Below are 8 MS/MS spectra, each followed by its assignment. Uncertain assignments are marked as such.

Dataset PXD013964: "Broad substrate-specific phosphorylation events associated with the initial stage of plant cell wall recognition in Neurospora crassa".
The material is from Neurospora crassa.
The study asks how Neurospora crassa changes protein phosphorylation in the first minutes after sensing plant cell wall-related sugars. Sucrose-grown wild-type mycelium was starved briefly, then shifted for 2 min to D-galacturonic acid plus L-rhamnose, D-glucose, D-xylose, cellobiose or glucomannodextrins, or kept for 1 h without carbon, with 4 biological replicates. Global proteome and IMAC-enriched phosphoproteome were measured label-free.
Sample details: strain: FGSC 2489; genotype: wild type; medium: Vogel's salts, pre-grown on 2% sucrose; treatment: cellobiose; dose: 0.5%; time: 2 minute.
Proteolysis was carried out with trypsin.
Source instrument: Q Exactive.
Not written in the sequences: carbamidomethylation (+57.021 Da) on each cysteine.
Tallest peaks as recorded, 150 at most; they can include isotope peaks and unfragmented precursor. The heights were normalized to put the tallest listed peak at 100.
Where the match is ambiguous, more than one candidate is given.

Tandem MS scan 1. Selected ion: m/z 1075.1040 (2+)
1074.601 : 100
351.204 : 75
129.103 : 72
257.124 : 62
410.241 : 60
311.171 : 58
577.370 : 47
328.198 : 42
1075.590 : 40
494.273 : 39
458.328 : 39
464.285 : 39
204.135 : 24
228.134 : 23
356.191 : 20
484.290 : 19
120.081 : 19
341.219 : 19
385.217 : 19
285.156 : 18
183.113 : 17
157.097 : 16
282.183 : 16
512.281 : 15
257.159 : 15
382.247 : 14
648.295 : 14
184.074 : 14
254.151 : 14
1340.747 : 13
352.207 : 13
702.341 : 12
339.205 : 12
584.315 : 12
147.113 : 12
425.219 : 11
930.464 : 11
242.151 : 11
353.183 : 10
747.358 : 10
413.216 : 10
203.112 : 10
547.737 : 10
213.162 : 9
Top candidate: no confident match

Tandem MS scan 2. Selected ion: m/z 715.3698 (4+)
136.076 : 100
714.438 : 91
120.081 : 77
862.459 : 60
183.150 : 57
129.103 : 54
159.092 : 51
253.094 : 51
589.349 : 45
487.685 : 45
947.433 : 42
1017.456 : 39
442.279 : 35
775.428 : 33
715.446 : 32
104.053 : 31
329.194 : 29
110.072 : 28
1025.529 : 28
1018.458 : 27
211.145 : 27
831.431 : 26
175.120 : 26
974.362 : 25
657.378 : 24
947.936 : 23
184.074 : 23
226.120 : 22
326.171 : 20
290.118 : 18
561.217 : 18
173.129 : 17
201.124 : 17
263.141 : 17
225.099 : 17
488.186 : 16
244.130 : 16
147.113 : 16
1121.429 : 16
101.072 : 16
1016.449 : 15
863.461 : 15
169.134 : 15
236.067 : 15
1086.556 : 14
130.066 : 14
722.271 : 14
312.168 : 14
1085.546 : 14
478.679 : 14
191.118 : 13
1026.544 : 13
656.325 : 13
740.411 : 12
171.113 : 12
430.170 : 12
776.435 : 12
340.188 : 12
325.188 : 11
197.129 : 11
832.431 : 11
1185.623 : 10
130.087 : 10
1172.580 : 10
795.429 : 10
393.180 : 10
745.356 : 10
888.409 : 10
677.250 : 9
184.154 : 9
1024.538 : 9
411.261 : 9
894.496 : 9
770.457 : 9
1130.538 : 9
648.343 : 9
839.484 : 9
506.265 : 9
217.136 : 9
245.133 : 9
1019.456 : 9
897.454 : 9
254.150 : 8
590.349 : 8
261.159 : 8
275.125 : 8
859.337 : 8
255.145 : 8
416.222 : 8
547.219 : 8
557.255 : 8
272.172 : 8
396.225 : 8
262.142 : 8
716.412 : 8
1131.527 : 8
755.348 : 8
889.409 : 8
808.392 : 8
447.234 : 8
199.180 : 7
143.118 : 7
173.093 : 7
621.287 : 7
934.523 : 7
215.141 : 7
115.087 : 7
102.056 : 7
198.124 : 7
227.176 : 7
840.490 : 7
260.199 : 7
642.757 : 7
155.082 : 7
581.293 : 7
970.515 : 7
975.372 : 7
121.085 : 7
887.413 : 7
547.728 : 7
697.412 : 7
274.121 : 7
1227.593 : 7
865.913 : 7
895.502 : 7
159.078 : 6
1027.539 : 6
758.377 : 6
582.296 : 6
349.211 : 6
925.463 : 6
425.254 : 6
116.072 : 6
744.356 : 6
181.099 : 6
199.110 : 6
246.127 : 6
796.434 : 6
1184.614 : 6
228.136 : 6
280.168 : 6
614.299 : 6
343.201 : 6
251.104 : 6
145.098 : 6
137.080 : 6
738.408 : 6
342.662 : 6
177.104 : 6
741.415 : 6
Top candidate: TPYNHAALANIDKLIYTQPLDIMDK
P(correct): 85%
Precursor error: -6.4 ppm; Bond coverage: 9 of 24; Protein's organism: Neurospora crassa
Peak annotations: Imm-Q = 101.072; Imm-M = 104.053; Imm-H = 110.072; y1-H2O = 129.103; y1-NH3 = 130.087; Imm-Y = 136.076; Imm-Y iso1 = 137.080; y1 = 147.113; a2 = 171.113; b2-H2O = 181.099; b2 = 199.110; y2-H2O = 244.130; y2 = 262.142; b6^2 = 342.662; y3 = 393.180; y7^2 = 416.222; y4 = 506.265; y5 = 621.287; b7 = 755.348; y7 = 831.431; y7 iso1 = 832.431; y15-H2O^2 = 894.496

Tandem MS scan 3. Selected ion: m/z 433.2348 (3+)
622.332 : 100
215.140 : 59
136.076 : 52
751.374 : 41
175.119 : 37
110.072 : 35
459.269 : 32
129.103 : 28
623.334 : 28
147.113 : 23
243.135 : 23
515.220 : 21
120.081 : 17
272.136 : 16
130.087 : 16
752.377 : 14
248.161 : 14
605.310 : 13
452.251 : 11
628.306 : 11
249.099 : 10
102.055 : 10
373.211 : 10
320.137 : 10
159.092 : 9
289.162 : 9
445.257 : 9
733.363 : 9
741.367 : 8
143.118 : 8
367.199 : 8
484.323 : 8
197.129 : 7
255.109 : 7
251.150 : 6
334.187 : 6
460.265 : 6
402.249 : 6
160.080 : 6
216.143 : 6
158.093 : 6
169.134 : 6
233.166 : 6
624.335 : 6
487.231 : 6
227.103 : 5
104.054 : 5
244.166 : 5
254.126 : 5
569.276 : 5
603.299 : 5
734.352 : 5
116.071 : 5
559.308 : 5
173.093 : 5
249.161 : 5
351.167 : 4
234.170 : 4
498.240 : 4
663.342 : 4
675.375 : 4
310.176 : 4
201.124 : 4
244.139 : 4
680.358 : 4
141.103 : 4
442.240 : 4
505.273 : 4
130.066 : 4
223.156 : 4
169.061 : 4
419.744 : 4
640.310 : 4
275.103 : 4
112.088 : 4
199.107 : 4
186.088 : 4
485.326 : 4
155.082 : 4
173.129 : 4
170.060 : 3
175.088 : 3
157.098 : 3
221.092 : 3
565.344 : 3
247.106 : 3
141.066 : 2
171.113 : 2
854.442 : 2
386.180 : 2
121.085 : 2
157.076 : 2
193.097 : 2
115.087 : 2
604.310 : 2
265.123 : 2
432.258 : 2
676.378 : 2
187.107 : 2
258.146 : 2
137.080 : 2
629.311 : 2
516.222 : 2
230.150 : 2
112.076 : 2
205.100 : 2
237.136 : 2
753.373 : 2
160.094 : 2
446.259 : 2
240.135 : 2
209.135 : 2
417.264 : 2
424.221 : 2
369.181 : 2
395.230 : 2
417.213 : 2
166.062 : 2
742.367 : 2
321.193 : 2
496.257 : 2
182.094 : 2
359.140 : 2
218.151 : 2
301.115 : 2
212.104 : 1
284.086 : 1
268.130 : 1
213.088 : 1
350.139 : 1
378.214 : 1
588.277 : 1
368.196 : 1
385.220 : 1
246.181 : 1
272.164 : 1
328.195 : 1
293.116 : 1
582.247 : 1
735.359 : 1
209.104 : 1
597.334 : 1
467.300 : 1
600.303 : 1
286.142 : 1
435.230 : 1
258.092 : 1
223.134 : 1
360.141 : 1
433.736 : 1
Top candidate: not identified

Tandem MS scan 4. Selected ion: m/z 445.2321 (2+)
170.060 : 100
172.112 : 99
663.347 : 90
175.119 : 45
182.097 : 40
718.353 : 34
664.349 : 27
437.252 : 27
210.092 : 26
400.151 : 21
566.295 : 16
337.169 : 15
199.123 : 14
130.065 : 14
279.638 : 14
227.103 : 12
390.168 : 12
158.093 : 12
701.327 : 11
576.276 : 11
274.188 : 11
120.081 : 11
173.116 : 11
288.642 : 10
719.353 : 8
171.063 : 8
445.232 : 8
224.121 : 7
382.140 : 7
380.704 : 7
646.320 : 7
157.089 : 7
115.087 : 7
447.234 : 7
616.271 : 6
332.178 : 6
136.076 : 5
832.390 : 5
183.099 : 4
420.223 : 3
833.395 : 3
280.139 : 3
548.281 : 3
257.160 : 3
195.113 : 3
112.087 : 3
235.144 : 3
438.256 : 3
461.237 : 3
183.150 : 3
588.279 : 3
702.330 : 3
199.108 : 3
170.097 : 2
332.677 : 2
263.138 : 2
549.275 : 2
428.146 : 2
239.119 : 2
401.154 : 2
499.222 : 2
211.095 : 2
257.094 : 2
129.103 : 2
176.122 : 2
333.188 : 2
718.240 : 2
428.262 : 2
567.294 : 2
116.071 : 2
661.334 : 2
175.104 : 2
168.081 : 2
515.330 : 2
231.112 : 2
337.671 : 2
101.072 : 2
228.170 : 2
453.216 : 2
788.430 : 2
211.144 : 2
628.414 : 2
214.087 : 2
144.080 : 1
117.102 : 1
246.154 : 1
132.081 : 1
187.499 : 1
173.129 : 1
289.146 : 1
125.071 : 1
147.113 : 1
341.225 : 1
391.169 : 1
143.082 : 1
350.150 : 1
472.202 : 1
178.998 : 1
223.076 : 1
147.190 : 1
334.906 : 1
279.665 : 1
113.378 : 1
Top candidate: unknown

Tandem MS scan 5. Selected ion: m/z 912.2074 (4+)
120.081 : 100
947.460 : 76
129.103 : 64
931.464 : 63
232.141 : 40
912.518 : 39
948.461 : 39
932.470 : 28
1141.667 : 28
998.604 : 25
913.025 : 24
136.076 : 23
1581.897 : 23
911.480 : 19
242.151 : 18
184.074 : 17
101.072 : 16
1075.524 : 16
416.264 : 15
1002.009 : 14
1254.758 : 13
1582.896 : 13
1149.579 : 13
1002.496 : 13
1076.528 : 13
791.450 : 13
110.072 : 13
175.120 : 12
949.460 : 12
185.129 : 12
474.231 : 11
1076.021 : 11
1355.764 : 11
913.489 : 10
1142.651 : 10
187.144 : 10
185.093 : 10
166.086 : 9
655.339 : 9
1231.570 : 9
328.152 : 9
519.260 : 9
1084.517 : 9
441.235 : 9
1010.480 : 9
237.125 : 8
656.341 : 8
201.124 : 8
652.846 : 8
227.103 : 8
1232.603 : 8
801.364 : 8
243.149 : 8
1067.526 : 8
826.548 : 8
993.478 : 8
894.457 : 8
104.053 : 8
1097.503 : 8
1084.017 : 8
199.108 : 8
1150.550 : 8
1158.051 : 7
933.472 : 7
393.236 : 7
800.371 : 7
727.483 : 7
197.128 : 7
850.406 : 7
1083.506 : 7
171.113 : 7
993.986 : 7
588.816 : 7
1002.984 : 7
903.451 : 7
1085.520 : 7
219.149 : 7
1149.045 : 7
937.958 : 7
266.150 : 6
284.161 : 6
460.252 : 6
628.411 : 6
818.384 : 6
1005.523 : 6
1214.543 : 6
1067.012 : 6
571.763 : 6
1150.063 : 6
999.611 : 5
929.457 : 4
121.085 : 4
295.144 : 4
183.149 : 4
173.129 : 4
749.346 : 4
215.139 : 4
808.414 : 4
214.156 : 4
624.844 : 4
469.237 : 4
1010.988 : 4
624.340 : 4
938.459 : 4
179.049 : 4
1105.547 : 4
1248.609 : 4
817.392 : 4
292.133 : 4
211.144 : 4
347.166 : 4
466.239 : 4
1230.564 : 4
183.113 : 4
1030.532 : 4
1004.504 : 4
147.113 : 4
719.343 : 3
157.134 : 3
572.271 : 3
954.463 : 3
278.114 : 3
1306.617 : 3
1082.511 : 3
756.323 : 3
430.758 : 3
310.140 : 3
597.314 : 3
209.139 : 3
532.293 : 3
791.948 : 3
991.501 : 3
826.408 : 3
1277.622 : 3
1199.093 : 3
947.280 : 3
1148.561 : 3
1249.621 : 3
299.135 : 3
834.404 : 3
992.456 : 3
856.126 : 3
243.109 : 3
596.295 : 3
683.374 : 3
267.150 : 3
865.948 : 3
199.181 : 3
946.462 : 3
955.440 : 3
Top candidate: no peptide assigned

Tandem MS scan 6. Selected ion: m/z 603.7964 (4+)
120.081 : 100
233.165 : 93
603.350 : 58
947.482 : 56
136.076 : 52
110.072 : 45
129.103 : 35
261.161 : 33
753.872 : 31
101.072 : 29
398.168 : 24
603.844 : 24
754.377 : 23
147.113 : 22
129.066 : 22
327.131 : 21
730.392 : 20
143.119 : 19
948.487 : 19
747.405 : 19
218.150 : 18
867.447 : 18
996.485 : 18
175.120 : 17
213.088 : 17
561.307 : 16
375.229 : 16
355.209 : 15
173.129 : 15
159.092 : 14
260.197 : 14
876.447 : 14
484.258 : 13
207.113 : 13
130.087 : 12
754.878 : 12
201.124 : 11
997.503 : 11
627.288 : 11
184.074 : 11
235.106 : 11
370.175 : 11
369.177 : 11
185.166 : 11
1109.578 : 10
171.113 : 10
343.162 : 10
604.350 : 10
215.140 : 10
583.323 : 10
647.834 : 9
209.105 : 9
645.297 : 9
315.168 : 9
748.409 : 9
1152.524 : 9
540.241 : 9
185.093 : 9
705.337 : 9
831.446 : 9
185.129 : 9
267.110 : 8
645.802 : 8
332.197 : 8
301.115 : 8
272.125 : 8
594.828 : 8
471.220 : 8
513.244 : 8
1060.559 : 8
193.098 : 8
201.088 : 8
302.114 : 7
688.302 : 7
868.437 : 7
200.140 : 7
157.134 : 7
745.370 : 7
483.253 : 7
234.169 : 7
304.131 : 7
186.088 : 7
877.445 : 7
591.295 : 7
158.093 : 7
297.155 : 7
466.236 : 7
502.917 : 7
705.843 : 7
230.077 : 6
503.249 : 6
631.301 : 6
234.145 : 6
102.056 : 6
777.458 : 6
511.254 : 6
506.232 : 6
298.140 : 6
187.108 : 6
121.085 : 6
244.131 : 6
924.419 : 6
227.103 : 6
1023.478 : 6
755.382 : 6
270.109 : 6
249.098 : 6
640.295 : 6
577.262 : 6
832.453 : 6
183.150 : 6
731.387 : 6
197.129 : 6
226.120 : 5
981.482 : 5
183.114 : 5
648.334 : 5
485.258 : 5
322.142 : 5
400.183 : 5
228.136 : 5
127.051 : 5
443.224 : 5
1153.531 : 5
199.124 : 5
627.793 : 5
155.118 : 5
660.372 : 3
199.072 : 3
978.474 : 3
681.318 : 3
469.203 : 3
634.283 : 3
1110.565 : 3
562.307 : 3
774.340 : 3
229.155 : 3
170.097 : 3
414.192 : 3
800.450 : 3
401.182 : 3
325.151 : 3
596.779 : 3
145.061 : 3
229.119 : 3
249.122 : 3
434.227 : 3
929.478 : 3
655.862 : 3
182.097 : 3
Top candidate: none found

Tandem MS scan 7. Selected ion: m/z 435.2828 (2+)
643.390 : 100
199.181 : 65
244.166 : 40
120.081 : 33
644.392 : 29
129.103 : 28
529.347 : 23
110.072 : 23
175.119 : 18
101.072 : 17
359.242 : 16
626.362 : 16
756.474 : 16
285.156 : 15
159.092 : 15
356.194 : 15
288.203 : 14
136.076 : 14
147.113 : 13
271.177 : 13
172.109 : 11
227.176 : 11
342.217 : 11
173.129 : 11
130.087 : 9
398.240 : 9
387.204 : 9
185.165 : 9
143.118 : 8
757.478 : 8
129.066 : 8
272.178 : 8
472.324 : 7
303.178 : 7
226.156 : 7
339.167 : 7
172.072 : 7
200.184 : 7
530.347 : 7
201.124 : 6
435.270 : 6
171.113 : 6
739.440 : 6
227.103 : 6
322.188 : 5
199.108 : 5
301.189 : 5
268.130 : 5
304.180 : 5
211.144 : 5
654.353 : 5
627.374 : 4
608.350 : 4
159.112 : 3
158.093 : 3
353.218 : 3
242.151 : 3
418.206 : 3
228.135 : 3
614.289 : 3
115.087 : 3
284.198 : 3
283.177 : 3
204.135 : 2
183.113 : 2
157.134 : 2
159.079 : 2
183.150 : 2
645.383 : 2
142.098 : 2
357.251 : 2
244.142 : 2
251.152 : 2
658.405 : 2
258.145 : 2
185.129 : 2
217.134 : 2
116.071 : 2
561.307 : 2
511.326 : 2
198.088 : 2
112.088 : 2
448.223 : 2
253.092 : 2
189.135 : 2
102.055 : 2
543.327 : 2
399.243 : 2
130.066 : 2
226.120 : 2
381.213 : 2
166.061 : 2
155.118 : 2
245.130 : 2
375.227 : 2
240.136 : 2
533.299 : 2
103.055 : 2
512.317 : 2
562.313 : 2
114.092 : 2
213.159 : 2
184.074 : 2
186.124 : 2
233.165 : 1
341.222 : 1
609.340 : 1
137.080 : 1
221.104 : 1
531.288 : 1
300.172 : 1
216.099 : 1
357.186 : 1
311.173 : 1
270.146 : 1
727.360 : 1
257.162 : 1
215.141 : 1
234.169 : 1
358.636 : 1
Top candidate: IQVQLIR
P(correct): 35%
Next best: QVLGALIR, probability 15%
Peak annotations for the first candidate: Imm-Q = 101.072; Imm-R-NH3 = 112.088; y1-NH3 = 158.093; y1 = 175.119; b2 = 242.151; y2-NH3 = 271.177; y2 = 288.203; b3 = 341.222; y4-NH3 = 512.317; y4 = 529.347; y4 iso1 = 530.347; y6-NH3 = 739.440; y6 = 756.474; y6 iso1 = 757.478

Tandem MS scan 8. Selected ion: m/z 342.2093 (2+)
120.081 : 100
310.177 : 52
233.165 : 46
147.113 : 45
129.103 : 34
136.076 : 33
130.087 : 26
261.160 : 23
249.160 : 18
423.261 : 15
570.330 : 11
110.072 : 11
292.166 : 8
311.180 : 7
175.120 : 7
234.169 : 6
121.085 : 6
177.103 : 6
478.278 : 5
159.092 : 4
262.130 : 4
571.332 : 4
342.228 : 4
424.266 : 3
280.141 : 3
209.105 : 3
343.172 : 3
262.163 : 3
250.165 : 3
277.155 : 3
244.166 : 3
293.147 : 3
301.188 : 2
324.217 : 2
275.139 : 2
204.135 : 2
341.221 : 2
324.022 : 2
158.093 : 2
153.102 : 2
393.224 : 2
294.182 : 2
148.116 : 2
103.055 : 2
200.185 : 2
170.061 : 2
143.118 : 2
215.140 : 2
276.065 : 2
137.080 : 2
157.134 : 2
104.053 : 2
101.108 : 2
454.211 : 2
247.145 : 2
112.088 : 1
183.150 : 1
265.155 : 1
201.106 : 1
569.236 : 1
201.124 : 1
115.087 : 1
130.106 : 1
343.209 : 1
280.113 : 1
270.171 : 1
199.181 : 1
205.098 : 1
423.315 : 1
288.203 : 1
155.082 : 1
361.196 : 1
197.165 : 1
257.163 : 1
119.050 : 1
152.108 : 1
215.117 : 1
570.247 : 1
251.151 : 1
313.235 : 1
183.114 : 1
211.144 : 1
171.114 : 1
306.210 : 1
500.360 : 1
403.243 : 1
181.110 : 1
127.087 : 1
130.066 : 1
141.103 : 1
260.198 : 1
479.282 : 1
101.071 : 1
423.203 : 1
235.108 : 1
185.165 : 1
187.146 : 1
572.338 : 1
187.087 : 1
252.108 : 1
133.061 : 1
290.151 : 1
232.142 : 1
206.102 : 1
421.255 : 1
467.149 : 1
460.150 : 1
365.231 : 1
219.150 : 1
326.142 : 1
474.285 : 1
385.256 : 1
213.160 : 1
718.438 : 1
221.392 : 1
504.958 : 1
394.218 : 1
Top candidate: not identified